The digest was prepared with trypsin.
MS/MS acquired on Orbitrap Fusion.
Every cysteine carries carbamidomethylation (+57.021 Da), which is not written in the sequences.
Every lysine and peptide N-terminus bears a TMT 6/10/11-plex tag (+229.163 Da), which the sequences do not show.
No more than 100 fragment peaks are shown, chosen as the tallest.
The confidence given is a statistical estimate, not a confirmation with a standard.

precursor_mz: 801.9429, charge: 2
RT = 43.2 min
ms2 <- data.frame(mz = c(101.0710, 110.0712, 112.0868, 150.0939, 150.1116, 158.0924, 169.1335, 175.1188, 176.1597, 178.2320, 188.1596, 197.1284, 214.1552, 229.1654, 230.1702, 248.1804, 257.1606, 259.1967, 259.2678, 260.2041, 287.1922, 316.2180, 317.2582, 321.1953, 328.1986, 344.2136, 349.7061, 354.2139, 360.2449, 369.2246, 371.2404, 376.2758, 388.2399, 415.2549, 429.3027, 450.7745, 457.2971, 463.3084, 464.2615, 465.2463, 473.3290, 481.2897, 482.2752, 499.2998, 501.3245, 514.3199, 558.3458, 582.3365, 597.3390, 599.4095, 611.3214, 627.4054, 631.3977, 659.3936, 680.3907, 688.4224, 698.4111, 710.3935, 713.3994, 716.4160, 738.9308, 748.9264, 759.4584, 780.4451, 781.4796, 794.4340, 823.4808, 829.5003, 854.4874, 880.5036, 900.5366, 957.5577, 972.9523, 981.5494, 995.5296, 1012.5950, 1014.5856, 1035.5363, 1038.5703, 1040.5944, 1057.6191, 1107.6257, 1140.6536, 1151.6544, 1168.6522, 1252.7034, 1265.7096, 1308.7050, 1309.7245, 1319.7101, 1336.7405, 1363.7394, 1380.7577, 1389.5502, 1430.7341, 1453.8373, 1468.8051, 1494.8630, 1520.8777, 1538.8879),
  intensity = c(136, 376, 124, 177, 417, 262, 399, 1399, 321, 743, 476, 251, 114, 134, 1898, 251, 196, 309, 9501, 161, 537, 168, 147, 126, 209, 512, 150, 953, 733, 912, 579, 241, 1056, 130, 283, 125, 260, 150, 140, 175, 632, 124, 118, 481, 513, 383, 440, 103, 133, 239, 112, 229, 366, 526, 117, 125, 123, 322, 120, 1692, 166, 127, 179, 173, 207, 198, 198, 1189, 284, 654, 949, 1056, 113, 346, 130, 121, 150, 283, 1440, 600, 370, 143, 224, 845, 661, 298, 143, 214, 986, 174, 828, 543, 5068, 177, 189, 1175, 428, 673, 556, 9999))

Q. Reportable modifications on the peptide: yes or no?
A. Yep: oxidation on M10.

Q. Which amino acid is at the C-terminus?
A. The residue is arginine (R).

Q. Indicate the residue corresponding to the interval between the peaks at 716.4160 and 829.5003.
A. The spacing comes out at 113.0843. That corresponds to leucine or isoleucine (L/I), residue mass 113.0841.

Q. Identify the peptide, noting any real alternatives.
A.
- GTLGTGLAGM[+15.9949]QPVR	0.99

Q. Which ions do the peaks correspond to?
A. 230.1702 tag ion, 716.4160 b6, 1038.5703 y11-CH4SO, 175.1188 y1, 829.5003 b7, 957.5577 b9, 388.2399 b2, 354.2139 y3-NH3, 900.5366 b8, 1151.6544 y12-CH4SO, 360.2449 a2, 1168.6522 b11-CH4SO, 880.5036 y9-CH4SO, 473.3290 a3, 1040.5944 b10-CH4SO, 371.2404 y3, 287.1922 b1, 659.3936 b5, 501.3245 b3, 499.2998 y4, 558.3458 b4, 631.3977 a5, 981.5494 y10-CH4SO, 710.3935 y7-CH4SO, 259.1967 a1, 1252.7034 y13-CH4SO, 158.0924 y1-NH3, 823.4808 y8-CH4SO, 257.1606 y2-NH3, 1265.7096 b12-CH4SO, 101.0710 imm Q, 688.4224 a6, 112.0868 imm R-NH3, 481.2897 y4-H2O, 698.4111 b6-H2O, 482.2752 y4-NH3, 582.3365 y5-CH4SO

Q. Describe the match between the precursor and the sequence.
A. m/z calculated: 801.9454. Resulting error: -3.1 ppm.

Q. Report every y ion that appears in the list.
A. y1, y3 and y4.